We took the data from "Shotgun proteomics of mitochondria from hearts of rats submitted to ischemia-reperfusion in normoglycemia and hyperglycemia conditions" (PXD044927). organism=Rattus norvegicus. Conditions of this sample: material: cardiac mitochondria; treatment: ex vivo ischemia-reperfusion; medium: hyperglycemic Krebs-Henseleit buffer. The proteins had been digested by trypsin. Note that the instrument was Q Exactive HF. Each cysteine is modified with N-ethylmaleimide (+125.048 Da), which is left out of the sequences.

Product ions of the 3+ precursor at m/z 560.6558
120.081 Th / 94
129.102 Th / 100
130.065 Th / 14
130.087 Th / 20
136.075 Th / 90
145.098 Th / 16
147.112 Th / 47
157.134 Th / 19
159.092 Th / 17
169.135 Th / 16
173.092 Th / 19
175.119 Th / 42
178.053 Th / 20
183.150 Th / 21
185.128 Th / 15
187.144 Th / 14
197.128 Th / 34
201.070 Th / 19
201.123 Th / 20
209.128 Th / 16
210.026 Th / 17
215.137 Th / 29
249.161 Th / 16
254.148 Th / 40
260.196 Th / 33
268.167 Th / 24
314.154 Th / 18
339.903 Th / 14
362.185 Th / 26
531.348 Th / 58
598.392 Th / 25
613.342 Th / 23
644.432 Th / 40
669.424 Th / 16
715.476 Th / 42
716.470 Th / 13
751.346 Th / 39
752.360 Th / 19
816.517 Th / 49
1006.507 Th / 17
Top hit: KHGCTVLTALGTILK (high, 99%)
Modifications: only the fixed ones | Formula: C75H130N20O21S | Error: +0.9 ppm | Explained intensity: 37% | Source protein: Myoglobin (Mb, Q9QZ76) | Taxon: Rattus norvegicus | Neutral mass: 1678.946 Da
Marked peaks: 129.102 y1-H2O | 531.348 y5 | 816.517 y8 | 147.112 y1 | 715.476 y7 | 644.432 y6 | 751.346 b6 | 260.196 y2 | 130.087 y1-NH3 | 187.144 y3²⁺